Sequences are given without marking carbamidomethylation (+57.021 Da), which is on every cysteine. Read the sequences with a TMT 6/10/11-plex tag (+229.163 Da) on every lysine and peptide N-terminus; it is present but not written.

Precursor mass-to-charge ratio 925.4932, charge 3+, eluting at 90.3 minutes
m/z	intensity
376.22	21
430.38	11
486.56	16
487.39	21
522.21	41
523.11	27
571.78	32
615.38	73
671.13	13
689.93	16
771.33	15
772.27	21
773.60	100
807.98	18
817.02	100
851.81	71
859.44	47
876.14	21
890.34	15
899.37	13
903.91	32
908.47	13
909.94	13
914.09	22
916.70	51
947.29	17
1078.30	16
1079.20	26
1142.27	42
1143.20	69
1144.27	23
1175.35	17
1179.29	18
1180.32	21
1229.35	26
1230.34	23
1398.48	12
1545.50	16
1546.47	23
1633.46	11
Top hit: ENCLILAVSPAN(+0.98)SDLANSDALK
Reliability: 75%
Precursor neutral mass: 2773.458 Da
Assignments:
376.22,y1 +K
876.14,y6
947.29,y7 +A
1175.35,y9 +DL
1545.50,y13
773.60,y13^2+
817.02,y14^2+ +S
859.44,b5
486.56,b6^2+ +L
522.21,b7^2+ +A
1142.27,b8 +V
571.78,b8^2+
1229.35,b9 +S
914.09,b15^2+
1143.20,b20^2+
1230.34,b9 iso1

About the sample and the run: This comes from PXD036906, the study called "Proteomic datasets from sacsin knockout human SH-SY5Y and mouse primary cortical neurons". Sample source (organism): Mus musculus. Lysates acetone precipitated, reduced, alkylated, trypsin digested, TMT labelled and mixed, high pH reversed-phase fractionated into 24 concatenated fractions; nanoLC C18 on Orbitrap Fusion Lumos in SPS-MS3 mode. Digest: trypsin. MS/MS fragmentation: CID. Fragments were measured at unit resolution, so match them within 0.5 m/z.